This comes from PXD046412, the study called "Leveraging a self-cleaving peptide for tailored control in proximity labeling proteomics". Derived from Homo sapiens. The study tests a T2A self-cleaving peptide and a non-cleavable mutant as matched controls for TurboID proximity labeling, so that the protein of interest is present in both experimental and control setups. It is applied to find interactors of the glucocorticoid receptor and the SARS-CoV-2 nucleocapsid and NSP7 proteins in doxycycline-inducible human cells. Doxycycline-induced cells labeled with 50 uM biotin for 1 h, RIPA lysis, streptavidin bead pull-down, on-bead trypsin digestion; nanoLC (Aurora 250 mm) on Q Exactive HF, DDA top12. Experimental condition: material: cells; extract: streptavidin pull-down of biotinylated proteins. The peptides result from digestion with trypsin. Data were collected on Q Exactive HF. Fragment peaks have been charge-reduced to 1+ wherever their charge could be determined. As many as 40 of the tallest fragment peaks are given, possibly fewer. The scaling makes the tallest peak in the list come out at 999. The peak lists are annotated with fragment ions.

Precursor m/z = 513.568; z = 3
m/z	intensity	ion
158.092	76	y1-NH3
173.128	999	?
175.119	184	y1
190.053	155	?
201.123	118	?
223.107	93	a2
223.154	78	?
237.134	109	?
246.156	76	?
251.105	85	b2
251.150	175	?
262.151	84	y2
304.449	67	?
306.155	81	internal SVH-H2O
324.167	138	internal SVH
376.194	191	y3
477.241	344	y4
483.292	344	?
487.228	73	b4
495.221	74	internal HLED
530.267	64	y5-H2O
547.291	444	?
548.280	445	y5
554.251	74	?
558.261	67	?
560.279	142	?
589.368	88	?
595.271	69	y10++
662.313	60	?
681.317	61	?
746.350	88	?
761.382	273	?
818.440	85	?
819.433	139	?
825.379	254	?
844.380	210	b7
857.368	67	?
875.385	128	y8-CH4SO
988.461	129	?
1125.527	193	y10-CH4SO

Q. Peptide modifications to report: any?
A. Yes, the peptide is modified: oxidation on M8.

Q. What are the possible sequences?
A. YSVHLEDM[+15.9949]ATNSR
Conf.: 99%
Not ruled out: n/a

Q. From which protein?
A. Vezatin (VEZT, Q9HBM0), residues 200 to 212.

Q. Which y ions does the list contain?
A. y1, y2, y3, y4, y5 and y10.